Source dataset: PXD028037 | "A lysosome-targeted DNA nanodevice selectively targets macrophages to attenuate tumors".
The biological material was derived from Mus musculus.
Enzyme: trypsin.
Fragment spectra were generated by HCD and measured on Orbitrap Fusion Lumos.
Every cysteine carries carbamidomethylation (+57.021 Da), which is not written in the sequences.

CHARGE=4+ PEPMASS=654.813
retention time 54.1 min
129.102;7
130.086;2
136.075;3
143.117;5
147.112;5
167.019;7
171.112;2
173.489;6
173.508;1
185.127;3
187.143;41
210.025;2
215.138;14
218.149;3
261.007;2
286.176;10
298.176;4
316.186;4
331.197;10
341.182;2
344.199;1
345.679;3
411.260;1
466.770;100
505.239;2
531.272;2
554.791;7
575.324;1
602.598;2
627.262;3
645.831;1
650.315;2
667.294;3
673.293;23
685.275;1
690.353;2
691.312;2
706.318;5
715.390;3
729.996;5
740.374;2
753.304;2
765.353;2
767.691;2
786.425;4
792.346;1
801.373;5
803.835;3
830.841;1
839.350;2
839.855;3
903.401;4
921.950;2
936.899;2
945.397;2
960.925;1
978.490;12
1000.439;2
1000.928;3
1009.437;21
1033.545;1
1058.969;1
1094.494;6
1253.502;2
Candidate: TITIAVPDKATHDGSSCGDDRNSAK (99%)
Mods: only the fixed ones | Molecular formula: C105H174N34O42S | Calculated monoisotopic mass: 2615.2246 Da | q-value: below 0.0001 | Organism: Mus musculus | Observed mass: 2615.223 Da
Fragment annotation: {"129.10": "y1-H2O", "130.09": "y1-NH3", "143.12": "int(AV-CO)", "147.11": "y1", "171.11": "int(AV)", "185.13": "int(IA)", "187.14": "a2", "215.14": "b2", "218.15": "y2", "286.18": "int(TIA)", "298.18": "b3-H2O", "316.19": "b3", "341.18": "int(PDK)", "345.68": "y6++", "411.26": "b4-H2O", "575.32": "y5", "602.60": "y17+++", "627.26": "y12++", "650.32": "parent-H2O++++", "673.29": "y19+++", "690.35": "y6", "706.32": "y20+++", "730.00": "y21+++", "753.30": "y14++", "767.69": "y22+++", "801.37": "y23+++", "803.84": "y15++", "830.84": "y16-NH3++", "839.35": "y16++", "839.86": "y16++ 13C", "903.40": "y17++", "1000.44": "y19-H2O++", "1000.93": "y19-NH3++", "1009.44": "y19++", "1058.97": "y20++", "1094.49": "y21++", "1253.50": "y12"}